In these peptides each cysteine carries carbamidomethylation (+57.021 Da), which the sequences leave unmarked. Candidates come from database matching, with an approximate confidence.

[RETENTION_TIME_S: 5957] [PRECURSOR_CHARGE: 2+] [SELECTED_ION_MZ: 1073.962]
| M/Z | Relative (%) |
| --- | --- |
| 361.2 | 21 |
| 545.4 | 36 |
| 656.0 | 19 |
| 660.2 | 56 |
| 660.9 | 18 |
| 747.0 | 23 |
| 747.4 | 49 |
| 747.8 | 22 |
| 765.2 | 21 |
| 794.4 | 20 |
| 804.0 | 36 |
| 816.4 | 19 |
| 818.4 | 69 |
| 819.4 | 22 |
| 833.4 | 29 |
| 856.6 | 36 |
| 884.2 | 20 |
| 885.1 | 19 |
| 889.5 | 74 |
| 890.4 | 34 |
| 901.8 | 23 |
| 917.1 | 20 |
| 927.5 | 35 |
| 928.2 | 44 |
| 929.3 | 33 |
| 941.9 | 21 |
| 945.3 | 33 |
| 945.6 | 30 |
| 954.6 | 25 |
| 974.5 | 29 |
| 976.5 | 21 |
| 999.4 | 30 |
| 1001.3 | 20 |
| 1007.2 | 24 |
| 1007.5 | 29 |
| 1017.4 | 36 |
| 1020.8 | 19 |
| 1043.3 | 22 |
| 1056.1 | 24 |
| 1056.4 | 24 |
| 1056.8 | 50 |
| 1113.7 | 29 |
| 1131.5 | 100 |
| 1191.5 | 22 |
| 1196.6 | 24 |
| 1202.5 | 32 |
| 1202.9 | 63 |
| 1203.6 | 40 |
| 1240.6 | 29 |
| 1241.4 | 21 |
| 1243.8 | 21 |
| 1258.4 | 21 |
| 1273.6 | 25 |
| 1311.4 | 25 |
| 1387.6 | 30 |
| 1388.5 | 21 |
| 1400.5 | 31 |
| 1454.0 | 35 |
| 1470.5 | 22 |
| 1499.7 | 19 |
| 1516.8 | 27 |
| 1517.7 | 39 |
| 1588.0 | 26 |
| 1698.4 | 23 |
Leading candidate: EWEDAENAANQAASDLADAR
Confidence: 99%
Mods: none
Calculated mass: 2145.9199 Da
Cleavages seen: 13 of 19
Peak assignments: y3 = 361.2, y5 = 545.4, y6 = 660.2, y7 = 747.4, y16^2 = 794.4, y8 = 818.4, y8+i = 819.4, y9 = 889.5, y9+i = 890.4, b8-NH3 = 928.2, b8-NH3+i = 929.3, b8 = 945.3, y10 = 1017.4, y11 = 1131.5, y12 = 1202.9, b11 = 1258.4, y13 = 1273.6, b12-H2O = 1311.4, y14 = 1387.6, y14+i = 1388.5, b13 = 1400.5, b14-NH3 = 1470.5, y15-NH3 = 1499.7, y15 = 1516.8

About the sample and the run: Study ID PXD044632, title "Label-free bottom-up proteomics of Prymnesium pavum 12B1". Taxon: Prymnesium parvum. Sample conditions: strain: 12B1; material: lyophilized cell pellet; extract: tryptic peptides (urea/SDS lysate). The peptides come from proteins digested with trypsin. Instrument: Orbitrap Fusion (fragmentation by CID). The fragment scans are low resolution (about ±0.5 m/z).